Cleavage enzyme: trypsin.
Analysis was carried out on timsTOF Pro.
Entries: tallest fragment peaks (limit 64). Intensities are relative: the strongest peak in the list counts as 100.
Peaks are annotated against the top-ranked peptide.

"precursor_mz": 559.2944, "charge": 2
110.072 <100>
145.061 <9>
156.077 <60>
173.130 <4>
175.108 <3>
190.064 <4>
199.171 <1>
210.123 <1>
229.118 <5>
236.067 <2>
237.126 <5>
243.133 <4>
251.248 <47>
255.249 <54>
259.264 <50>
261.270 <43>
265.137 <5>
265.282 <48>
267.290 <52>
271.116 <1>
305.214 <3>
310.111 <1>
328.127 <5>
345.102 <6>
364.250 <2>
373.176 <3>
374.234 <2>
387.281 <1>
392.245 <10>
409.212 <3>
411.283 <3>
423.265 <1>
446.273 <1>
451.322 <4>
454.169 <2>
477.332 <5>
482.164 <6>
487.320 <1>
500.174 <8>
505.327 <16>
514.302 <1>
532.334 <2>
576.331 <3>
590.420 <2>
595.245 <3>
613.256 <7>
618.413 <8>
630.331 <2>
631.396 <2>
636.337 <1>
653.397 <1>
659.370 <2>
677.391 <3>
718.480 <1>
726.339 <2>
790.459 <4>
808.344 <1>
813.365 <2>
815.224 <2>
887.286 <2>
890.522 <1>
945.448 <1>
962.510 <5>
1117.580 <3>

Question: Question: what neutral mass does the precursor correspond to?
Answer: Take the m/z, subtract 1.00728, multiply what remains by 2, and you get 1116.574 Da.

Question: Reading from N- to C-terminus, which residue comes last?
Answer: Residue: histidine (H).

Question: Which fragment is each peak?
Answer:
110.07  imm(H)
156.08  y1
305.21  tag ion
310.11  y3-18
328.13  y3
345.10  internal-GDGD
364.25  a1
392.25  b1
477.33  a2
482.16  y5-18
487.32  b2-18
500.17  y5
505.33  b2
590.42  a3
595.25  y6-18
613.26  y6
618.41  b3
726.34  y7
790.46  b5
962.51  b7
1117.58  p

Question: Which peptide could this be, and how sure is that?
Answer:
1) [TMTpro]-SLLGDGDH (almost certain, 99%)

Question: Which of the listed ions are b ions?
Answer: b1, b2, b3, b5 and b7.

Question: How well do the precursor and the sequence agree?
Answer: The theoretical m/z is 559.2941, which gives an error of +0.6 ppm.

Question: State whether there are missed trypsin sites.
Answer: Missed sites: 0.